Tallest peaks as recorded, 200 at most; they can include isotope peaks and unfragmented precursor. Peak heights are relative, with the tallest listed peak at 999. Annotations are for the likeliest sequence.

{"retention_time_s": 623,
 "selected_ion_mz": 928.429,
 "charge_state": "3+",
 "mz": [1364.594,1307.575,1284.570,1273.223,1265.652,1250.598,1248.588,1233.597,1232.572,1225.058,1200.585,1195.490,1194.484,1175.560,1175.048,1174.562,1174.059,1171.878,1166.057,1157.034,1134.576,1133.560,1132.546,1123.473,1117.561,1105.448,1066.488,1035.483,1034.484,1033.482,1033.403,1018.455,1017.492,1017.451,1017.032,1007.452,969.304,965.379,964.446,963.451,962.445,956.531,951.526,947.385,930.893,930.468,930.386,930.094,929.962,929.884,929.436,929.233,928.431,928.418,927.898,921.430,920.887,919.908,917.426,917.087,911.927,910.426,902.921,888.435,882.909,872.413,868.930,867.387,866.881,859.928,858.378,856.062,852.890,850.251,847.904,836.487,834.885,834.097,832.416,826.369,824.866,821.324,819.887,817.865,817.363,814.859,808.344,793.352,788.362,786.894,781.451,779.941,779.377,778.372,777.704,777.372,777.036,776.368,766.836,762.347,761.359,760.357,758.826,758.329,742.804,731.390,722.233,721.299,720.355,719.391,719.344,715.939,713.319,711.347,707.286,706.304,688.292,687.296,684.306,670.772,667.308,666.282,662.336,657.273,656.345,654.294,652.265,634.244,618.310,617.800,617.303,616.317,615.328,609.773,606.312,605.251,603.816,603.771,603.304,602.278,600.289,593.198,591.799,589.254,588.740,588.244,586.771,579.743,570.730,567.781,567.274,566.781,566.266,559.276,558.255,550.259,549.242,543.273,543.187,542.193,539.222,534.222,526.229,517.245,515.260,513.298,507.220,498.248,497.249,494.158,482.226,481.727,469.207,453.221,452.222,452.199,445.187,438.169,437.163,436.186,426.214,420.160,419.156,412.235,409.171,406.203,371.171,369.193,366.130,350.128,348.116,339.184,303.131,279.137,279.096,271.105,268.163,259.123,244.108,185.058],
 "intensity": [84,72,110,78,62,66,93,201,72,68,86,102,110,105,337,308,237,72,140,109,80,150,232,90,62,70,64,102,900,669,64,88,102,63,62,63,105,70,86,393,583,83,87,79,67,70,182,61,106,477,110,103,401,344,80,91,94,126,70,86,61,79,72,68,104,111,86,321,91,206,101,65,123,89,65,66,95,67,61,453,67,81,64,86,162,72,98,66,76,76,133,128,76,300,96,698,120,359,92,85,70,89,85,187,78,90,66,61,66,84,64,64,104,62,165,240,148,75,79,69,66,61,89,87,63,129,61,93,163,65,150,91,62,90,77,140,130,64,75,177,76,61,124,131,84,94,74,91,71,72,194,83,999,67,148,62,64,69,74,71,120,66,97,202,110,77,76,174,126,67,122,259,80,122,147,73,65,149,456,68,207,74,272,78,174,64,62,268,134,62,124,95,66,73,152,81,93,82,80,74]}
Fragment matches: no assignments
First choice: not identified
Neutral mass: 2782.265 Da

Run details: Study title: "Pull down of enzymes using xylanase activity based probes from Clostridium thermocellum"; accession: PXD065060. The sample material stems from Acetivibrio thermocellus DSM 2360. Recorded for this sample: strain: DSM 2360; material: secretome; medium: MTC medium with cellobiose. Protein digestion was performed with trypsin. Mass spectrometer used: timsTOF HT.